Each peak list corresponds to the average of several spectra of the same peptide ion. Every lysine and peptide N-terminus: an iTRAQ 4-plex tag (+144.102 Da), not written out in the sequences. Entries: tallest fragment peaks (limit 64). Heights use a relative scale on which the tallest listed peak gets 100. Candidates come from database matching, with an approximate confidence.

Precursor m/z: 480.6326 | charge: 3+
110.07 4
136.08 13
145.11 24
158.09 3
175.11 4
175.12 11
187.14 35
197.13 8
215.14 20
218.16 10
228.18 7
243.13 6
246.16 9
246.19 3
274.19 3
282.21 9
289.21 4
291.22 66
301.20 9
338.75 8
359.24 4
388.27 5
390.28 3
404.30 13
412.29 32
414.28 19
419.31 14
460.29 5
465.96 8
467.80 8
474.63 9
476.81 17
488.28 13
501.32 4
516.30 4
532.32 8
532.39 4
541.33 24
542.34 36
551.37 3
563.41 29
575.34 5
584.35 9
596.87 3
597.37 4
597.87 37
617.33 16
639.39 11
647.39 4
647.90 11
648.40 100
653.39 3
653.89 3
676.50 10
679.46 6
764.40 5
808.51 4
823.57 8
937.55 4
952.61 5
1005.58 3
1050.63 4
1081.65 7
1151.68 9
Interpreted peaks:
ion	m/z
y1	291.22
y2	563.41
y2++	282.21
y3	676.50
y3++	338.75
y4	823.57
y4++	412.29
y5	952.61
y5++	476.81
y6	1081.65
y6++	541.33
y7++	597.87
b1	246.16
b2	359.24
b3	488.28
b4	617.33
b5	764.40
b7++	575.34
y1-NH3	274.19
y5-H2O++	467.80
y6-H2O++	532.32
a1	218.16
a3	460.29
precursor-H2O+++	474.63
internal LE-CO	215.14
internal LE	243.13
cleaved tag	145.11
Best match: TLEEFLKK
ID confidence: 99%
Lower-ranked matches: none in contention
Modified residues: only the fixed ones; Theoretical neutral mass: 1438.8761 Da; Matched intensity: 50%; Residues whose order the peaks leave open: none

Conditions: Organism(s): Plasmodium falciparum. The fragmentation method was HCD.